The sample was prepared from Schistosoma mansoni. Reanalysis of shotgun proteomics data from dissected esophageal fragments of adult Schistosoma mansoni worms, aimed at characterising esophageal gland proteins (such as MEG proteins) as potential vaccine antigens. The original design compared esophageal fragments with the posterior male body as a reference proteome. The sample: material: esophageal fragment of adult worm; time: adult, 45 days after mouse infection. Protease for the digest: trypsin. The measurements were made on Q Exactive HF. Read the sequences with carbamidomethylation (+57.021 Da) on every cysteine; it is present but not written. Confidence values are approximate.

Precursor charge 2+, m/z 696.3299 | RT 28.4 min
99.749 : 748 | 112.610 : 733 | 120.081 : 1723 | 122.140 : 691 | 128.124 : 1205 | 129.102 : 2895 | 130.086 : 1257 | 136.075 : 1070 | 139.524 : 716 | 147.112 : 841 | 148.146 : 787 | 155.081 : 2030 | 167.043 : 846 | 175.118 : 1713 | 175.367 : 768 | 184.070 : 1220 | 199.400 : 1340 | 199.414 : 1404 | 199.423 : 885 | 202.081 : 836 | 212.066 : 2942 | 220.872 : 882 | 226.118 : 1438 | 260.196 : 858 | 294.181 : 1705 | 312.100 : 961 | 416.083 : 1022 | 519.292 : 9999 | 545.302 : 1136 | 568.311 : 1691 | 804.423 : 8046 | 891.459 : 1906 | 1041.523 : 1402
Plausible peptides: {"NNSNASPSTPQFK": "90%"}
Chemical formula: C58H90N18O22; Monoisotopic mass: 1390.6477 Da; Matched intensity: 60%; Neutral mass: 1390.645 Da
Peak identities: [(120.081, "imm(F)"), (129.102, "y1-18"), (130.086, "y1-17"), (147.112, "y1"), (184.070, "internal NS-18"), (202.081, "internal NS"), (212.066, "b2-17"), (226.118, "internal PQ"), (294.181, "y2"), (519.292, "y4"), (804.423, "y7"), (891.459, "y8")]